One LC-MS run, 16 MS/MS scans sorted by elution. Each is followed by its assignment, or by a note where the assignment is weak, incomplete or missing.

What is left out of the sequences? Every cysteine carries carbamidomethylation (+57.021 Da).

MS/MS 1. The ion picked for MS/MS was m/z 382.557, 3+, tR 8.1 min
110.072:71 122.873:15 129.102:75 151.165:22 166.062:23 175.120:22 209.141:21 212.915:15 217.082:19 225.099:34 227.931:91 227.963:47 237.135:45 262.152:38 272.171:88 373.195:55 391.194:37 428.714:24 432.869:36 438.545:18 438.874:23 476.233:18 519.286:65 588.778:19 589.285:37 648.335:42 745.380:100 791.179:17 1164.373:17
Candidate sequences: not identified

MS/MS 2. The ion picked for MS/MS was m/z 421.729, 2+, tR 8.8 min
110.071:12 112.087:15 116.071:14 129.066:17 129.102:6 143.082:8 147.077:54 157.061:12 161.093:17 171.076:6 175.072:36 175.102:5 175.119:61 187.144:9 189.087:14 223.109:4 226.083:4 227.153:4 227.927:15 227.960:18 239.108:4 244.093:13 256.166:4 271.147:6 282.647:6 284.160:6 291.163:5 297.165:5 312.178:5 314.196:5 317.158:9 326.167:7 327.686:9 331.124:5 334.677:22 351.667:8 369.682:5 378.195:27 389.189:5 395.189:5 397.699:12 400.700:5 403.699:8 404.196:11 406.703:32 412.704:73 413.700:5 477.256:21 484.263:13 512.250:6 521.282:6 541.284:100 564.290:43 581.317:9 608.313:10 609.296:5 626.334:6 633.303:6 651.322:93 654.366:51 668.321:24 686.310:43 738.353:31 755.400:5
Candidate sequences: {"STLGATHR": 0.70, "anything else": 0.30}
Fragment matches: 110.071 (imm. H) | 112.087 (imm. R-NH3) | 161.093 (a2) | 171.076 (b2-H2O) | 175.119 (y1) | 189.087 (b2) | 271.147 (y5++) | 284.160 (b3-H2O) | 312.178 (y2) | 327.686 (y6++) | 334.677 (b7++) | 484.263 (y4) | 541.284 (y5) | 654.366 (y6)

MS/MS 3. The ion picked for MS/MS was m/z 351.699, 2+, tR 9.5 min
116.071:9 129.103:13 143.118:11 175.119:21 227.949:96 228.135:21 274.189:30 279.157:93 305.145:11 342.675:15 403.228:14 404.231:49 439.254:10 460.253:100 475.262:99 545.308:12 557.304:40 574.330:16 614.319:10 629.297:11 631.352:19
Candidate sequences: {"AGVASAAR": 0.95}
Explained intensity: 46%
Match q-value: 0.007
Residues the ladder does not order: A4-A7
Fragment matches: 175.119 (y1) | 228.135 (b3) | 279.157 (y6-NH3++) | 475.262 (y5) | 557.304 (y6-NH3) | 574.330 (y6) | 614.319 (y7-NH3) | 631.352 (y7)

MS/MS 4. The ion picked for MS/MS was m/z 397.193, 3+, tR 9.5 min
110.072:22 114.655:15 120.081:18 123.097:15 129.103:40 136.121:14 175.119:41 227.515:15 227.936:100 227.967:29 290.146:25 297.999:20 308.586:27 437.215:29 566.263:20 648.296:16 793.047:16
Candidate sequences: {"KHTEQEFDR": 0.95}
Explained intensity: 34%
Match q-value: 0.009
Residues the ladder does not order: K1-Q5
Fragment matches: 110.072 (imm. H) | 120.081 (imm. F) | 175.119 (y1) | 290.146 (y2) | 437.215 (y3) | 566.263 (y4)

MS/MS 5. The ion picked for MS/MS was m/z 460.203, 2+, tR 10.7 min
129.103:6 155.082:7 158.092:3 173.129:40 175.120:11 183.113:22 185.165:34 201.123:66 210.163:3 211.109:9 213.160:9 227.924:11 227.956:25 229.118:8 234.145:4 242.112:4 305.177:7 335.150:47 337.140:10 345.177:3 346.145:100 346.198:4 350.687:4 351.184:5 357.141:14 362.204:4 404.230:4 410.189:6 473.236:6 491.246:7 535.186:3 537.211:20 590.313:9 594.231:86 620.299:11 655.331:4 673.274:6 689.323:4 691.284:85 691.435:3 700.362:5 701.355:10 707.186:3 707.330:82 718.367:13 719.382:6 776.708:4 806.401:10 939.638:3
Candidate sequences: {"EVPGSDCR": 0.90}
Explained intensity: 56%
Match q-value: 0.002
Residues the ladder does not order: E1-V2, S5-D6
Fragment matches: 155.082 (internal PG) | 158.092 (y1-NH3) | 175.120 (y1) | 201.123 (a2) | 211.109 (b2-H2O) | 229.118 (b2) | 242.112 (internal PGS) | 335.150 (y2) | 337.140 (y6-H2O++) | 346.145 (y6++) | 357.141 (internal PGSD) | 537.211 (y4) | 594.231 (y5) | 673.274 (y6-H2O) | 691.284 (y6)

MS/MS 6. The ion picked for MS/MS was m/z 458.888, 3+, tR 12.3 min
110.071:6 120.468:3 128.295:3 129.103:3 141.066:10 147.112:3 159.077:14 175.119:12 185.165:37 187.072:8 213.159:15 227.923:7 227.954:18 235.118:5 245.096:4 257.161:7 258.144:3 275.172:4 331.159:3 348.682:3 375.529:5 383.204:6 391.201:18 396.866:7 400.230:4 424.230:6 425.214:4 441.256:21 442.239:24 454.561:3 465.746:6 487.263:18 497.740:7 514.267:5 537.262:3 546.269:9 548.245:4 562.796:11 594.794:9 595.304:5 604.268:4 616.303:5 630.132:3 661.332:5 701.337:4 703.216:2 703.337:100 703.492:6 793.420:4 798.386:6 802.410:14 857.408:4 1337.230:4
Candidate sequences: {"GEPPHSELHPM(ox)K": 0.85, "anything else": 0.15}
Explained intensity: 23%
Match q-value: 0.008
Residues the ladder does not order: G1-E2, S6-H9, P10-M11
Fragment matches: 110.071 (imm. H) | 129.103 (y1-H2O) | 147.112 (y1) | 159.077 (a2) | 187.072 (b2) | 391.201 (y3) | 396.866 (y10+++) | 465.746 (y8-CH4SO++) | 497.740 (y8++) | 514.267 (y9-CH4SO++) | 537.262 (y9-H2O++) | 546.269 (y9++) | 562.796 (y10-CH4SO++) | 594.794 (y10++) | 793.420 (y7-CH4SO) | 857.408 (y7)
Apparently also in the isolation window: IVSESPQR (2+), giving 175.119 (y1) | 213.159 (b2) | 400.230 (y3) | 487.263 (y4) | 616.303 (y5) | 703.337 (y6) | 802.410 (y7)

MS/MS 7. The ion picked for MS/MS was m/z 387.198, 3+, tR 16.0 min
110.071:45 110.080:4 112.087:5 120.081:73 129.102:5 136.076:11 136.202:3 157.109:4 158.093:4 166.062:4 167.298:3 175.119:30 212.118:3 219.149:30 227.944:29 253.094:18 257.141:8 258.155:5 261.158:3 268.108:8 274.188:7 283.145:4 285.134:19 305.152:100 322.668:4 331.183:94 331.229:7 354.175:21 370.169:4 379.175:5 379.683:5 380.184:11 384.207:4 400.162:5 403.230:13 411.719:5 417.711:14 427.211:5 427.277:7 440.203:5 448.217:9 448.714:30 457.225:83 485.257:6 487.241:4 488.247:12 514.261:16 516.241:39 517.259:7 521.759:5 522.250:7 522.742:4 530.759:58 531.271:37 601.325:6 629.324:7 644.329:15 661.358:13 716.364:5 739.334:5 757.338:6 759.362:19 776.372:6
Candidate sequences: {"VFHDGCLRR": 0.85, "anything else": 0.15}
Explained intensity: 70%
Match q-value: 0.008
Residues the ladder does not order: G5-R8
Fragment matches: 110.071 (imm. H) | 112.087 (imm. R-NH3) | 120.081 (imm. F) | 157.109 (y1-H2O) | 158.093 (y1-NH3) | 175.119 (y1) | 219.149 (a2) | 253.094 (internal HD) | 257.141 (internal FH-CO) | 285.134 (internal FH) | 305.152 (y7+++) | 322.668 (y5-NH3++) | 331.183 (y5++) | 354.175 (y8+++) | 380.184 (y6-NH3++) | 384.207 (b3) | 400.162 (internal FHD) | 427.277 (y3-NH3) | 448.217 (y7-H2O++) | 448.714 (y7-NH3++) | 457.225 (y7++) | 521.759 (y8-H2O++) | 522.250 (y8-NH3++) | 530.759 (y8++) | 644.329 (y5-NH3) | 661.358 (y5) | 759.362 (y6-NH3)

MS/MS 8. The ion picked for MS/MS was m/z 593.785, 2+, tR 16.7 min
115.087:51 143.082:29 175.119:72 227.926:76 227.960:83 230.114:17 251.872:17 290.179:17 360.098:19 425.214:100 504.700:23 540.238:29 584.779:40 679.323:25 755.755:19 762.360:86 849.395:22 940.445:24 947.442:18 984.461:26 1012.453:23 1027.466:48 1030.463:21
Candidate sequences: {"AASNFRDSYR": 0.95}
Explained intensity: 67%
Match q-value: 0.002
Residues the ladder does not order: N4-R6
Fragment matches: 115.087 (a2) | 143.082 (b2) | 175.119 (y1) | 230.114 (b3) | 425.214 (y3) | 540.238 (y4) | 584.779 (prec-H2O++) | 679.323 (y5-NH3) | 762.360 (b7) | 849.395 (b8) | 940.445 (y7-NH3) | 984.461 (a9) | 1012.453 (b9) | 1027.466 (y8-NH3)

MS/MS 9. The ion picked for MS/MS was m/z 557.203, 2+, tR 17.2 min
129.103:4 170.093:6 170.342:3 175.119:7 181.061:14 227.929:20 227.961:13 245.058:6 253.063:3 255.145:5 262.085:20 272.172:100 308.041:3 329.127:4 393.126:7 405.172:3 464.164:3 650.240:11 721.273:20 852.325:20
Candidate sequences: unidentified

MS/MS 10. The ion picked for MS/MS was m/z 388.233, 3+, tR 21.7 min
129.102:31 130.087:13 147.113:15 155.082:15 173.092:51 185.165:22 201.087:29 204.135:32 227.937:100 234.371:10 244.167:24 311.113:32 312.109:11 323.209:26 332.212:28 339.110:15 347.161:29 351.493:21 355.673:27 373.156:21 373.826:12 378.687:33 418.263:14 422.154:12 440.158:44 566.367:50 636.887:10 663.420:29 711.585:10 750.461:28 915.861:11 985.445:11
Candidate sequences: {"AEVISPPPKPK": 0.95}
Explained intensity: 40%
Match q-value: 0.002
Protein: Dihydrolipoamide acetyltransferase component of pyruvate dehydrogenase complex (Dbt, G5AYQ0)
Residues the ladder does not order: A1-E2, V3-I4, P7-K9
Fragment matches: 129.102 (y1-H2O) | 130.087 (y1-NH3) | 147.113 (y1) | 173.092 (a2) | 201.087 (b2) | 244.167 (y2) | 323.209 (internal PPK) | 332.212 (y6++) | 566.367 (y5) | 663.420 (y6) | 750.461 (y7)

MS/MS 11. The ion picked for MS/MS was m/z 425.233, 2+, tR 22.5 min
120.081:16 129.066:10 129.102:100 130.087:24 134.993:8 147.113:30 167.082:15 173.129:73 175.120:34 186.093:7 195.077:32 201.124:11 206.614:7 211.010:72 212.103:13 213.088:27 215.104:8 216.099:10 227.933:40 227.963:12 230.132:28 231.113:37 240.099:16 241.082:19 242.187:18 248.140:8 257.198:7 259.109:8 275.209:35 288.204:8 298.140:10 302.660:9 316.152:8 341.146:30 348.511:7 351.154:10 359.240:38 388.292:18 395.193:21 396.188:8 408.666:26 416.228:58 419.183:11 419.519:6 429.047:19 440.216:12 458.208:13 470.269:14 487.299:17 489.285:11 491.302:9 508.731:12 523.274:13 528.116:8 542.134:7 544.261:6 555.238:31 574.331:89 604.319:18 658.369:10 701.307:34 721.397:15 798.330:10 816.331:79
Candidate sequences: {"QFSQALR": 0.95}
Explained intensity: 22%
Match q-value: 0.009
Residues the ladder does not order: none
Fragment matches: 120.081 (imm. F) | 175.120 (y1) | 248.140 (a2) | 259.109 (b2-NH3) | 288.204 (y2) | 359.240 (y3) | 416.228 (prec-H2O++) | 470.269 (y4-NH3) | 487.299 (y4) | 574.331 (y5) | 721.397 (y6)

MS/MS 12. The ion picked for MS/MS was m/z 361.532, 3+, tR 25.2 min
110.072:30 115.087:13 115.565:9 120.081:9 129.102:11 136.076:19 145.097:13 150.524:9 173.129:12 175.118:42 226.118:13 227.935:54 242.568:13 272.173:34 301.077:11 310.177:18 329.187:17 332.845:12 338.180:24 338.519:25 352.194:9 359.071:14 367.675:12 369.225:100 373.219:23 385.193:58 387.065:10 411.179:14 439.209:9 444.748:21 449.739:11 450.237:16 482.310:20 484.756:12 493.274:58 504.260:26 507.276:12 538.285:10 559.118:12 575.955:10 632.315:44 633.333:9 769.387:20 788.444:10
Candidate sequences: {"LSIHQMPTR": 0.90}
Explained intensity: 30%
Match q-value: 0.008
Protein: Alpha-L-fucosidase (Fuca2, G5BL57)
Residues the ladder does not order: L1-I3, P7-T8
Fragment matches: 110.072 (imm. H) | 173.129 (a2) | 175.118 (y1) | 338.180 (internal SIH) | 373.219 (y3) | 385.193 (y6++) | 504.260 (y4) | 632.315 (y5) | 769.387 (y6)

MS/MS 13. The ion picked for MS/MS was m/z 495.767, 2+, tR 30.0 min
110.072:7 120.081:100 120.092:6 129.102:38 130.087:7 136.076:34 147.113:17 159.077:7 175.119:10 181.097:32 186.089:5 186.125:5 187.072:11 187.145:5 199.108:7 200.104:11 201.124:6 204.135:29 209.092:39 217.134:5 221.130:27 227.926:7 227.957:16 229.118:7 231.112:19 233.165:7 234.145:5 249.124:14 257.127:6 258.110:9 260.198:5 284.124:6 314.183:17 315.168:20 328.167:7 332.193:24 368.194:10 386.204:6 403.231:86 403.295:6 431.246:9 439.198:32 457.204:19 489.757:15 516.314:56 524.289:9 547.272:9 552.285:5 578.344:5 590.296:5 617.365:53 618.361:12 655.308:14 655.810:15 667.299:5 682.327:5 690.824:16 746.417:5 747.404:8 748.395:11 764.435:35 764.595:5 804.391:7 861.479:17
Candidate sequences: {"EPFTIAQGK": 0.99}
Explained intensity: 64%
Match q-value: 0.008
Protein: Protein DEK (Dek, E3VX56)
Residues the ladder does not order: none
Fragment matches: 120.081 (imm. F) | 129.102 (y1-H2O) | 130.087 (y1-NH3) | 147.113 (y1) | 186.089 (internal QG) | 186.125 (y2-H2O) | 199.108 (a2) | 200.104 (internal AQ) | 204.135 (y2) | 209.092 (b2-H2O) | 221.130 (internal FT-CO) | 231.112 (internal FT-H2O) | 249.124 (internal FT) | 257.127 (internal AQG) | 314.183 (y3-H2O) | 315.168 (y3-NH3) | 332.193 (y3) | 386.204 (y4-NH3) | 403.231 (y4) | 431.246 (y8++) | 457.204 (b4-H2O) | 516.314 (y5) | 617.365 (y6) | 746.417 (y7-H2O) | 747.404 (y7-NH3) | 764.435 (y7) | 861.479 (y8)

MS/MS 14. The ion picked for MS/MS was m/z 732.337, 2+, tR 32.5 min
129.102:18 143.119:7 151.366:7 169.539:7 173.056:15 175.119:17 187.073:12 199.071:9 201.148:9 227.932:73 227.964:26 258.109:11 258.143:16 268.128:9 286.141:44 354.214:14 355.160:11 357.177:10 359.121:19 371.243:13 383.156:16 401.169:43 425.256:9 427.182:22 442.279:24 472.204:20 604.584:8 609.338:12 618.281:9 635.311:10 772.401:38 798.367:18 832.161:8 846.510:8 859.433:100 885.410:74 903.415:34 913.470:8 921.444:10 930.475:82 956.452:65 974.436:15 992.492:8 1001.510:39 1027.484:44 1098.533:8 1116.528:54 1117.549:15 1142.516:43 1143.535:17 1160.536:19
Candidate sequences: unknown

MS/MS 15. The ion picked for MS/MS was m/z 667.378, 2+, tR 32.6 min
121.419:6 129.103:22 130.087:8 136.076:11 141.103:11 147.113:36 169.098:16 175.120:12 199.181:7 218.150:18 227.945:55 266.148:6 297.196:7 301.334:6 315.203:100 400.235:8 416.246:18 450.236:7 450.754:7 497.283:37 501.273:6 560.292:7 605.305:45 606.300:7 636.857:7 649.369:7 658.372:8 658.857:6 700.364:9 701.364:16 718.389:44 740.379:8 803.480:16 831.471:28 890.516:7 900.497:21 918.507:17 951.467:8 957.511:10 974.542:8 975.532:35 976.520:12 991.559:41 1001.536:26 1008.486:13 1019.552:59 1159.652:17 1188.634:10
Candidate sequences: {"RIYGDIISTPAK": 0.99}
Explained intensity: 65%
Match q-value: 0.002
Residues the ladder does not order: R1-D5
Fragment matches: 129.103 (y1-H2O) | 130.087 (y1-NH3) | 136.076 (imm. Y) | 141.103 (internal PA-CO) | 147.113 (y1) | 169.098 (internal PA) | 218.150 (y2) | 315.203 (y3) | 416.246 (y4) | 450.754 (b8-H2O++) | 501.273 (b9-H2O++) | 605.305 (b5) | 658.372 (prec-H2O++) | 658.857 (prec-NH3++) | 701.364 (b6-NH3) | 718.389 (b6) | 803.480 (a7) | 831.471 (b7) | 900.497 (b8-H2O) | 918.507 (b8) | 991.559 (a9) | 1001.536 (b9-H2O) | 1019.552 (b9)

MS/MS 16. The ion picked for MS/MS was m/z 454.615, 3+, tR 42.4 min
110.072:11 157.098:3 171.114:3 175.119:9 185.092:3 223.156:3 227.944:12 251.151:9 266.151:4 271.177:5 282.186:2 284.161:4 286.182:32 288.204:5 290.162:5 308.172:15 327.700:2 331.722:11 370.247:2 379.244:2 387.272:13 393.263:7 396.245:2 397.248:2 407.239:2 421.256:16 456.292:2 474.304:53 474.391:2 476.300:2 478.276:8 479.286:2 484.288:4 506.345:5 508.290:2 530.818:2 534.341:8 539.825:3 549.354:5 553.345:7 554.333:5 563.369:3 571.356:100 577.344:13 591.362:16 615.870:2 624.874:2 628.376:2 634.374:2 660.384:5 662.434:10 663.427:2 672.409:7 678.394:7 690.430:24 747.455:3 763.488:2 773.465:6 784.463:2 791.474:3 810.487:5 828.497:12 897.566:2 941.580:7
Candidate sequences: none found

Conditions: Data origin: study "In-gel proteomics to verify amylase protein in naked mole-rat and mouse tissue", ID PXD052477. Organisms in this study: Mus musculus and Heterocephalus glaber. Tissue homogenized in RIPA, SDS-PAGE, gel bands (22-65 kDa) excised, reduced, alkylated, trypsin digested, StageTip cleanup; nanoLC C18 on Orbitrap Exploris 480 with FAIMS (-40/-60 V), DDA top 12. Conditions of this sample: extract: in-gel tryptic digest. Proteolysis was carried out with trypsin. MS/MS on Orbitrap Exploris 480, fragmentation by HCD.